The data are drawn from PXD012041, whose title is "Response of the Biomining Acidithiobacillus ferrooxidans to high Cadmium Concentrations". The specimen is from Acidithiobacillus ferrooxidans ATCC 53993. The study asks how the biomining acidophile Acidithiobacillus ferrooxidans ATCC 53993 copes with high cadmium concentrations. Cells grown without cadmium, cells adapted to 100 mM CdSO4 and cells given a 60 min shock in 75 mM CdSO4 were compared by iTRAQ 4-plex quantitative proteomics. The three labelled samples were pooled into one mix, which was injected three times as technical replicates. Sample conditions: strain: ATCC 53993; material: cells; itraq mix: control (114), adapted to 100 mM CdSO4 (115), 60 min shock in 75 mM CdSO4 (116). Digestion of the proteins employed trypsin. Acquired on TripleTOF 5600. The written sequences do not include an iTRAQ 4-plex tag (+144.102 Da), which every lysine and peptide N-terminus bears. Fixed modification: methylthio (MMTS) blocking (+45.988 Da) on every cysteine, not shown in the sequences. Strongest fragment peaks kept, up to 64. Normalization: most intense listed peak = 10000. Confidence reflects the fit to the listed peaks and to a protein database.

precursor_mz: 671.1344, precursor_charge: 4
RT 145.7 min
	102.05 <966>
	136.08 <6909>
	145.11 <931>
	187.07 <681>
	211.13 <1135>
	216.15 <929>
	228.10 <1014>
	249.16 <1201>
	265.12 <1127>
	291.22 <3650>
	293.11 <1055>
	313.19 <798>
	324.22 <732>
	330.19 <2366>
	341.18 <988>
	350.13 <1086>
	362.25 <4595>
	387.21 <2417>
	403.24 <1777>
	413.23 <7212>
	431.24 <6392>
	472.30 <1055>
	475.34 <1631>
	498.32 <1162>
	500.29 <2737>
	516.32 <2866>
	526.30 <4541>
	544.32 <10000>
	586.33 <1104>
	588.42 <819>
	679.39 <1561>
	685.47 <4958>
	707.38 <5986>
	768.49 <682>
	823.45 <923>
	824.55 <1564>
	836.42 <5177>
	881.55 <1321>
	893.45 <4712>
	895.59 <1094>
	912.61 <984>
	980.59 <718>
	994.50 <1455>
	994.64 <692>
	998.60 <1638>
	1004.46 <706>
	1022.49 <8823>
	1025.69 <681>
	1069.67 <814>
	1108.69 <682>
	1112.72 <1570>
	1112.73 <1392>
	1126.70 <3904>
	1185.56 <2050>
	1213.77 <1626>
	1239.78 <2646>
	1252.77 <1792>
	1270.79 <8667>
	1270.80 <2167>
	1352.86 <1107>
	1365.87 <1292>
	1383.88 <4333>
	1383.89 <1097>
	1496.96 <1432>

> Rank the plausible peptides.
ANTLYEGEYLLGTSIARPLIAK
Posterior probability: 99%

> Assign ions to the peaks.
b(4) 544.32; b(8) 1022.49; b(3)-H2O 413.23; imm(Y) 136.08; b(3) 431.24; b(5) 707.38; b(6) 836.42; y(5) 685.47; b(7) 893.45; y(2) 362.25; b(4)-H2O 526.30; y(12) 1383.88; y(1) 291.22; a(4) 516.32; b(2) 330.19; y(11) 1270.80; b(9) 1185.56; y(11)-H2O 1252.77; a(3) 403.24; y(3) 475.34; y(10) 1213.77; y(6)-NH3 824.55; a(5) 679.39; a(8) 994.50; y(13) 1496.96; y(9) 1112.73; y(12)-H2O 1365.87; internal YE-CO 265.12; y(7)-NH3 895.59; internal YEG 350.13; internal YE 293.11; y(7) 912.61; imm(E) 102.05; cleaved tag 145.11; b(1) 216.15; y(4) 588.42; b(8)-H2O 1004.46; internal EG 187.07; y(8) 1025.69

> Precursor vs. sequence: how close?
Referenced to the computed m/z of 671.1334, the error is +1.5 ppm.

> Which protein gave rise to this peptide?
Argininosuccinate synthase (argG, A0A2W1KJF1), residues 78 to 99.